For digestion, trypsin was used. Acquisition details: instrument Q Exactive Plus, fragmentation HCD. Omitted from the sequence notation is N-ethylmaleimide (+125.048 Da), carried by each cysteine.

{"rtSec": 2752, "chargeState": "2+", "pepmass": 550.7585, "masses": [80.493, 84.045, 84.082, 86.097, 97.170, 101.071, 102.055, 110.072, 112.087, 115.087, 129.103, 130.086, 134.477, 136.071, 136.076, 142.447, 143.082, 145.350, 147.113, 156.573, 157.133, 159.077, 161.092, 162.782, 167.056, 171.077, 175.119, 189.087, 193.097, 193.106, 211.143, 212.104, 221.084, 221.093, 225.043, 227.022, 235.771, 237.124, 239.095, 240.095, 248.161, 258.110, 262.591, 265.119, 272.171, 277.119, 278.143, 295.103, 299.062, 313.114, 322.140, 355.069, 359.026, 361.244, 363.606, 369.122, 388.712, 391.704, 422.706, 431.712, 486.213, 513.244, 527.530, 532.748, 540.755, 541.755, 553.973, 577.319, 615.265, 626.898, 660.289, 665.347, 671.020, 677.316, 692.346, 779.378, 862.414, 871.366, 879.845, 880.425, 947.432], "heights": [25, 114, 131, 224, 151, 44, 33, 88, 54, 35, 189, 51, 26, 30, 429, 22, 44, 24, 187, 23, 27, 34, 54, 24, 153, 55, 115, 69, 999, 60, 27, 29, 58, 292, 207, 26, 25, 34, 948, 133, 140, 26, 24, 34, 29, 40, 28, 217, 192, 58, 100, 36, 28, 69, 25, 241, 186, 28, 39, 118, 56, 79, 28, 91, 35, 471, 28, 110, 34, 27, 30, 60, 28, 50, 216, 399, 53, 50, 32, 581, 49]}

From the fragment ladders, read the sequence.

Precursor m/z 550.7585, charge 2+, neutral mass 1099.502 Da.

y series read C-terminus first; origin at water plus a proton (19.018):
y1 147.113: +128.095 = K
y2 248.161: +101.048 = T
y3 361.244: +113.083 = L/I
y5 577.319: +216.075 = a gap that may be D + T, or E + S (this step gives no order)
y6 692.346: +115.027 = D
y7 779.378: +87.032 = S
y8 880.425: +101.047 = T
Beyond the last y ion, up to the whole peptide (MH+): 220.08 = a gap that may be G + Y (this step gives no order)

The b ladder begins at 1.007 (a proton) and is read from the N-terminus:
b2 221.093: +220.086 = a gap that may be G + Y (this step gives no order)
b3 322.140: +101.047 = T

Putting the steps together: [gap 220.086]TSD[gap 216.075]LTK. This is not a full sequence. Any L could be I.

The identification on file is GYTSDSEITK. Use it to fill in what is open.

GY weighs 220.085, for the gap of 220.086.
SE weighs 216.075, for the gap of 216.075.
Whole peptide: calculated 1099.503 Da, measured 1099.502.

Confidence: 99%
What each peak is:
84.045,imm(E-H2O)
84.082,imm(K-NH3)
86.097,imm(L/I)
102.055,imm(E)
129.103,y1-H2O
130.086,y1-NH3
136.076,imm(Y)
147.113,y1
161.092,internal TS-CO
171.077,internal TS-H2O
189.087,internal TS
193.097,a2
221.093,b2
237.124,internal YT-CO
248.161,y2
265.119,internal YT
322.140,b3
361.244,y3
431.712,y8-H2O^2+
513.244,y9-H2O^2+
541.755,parent-H2O^2+
577.319,y5
692.346,y6
779.378,y7
862.414,y8-H2O
880.425,y8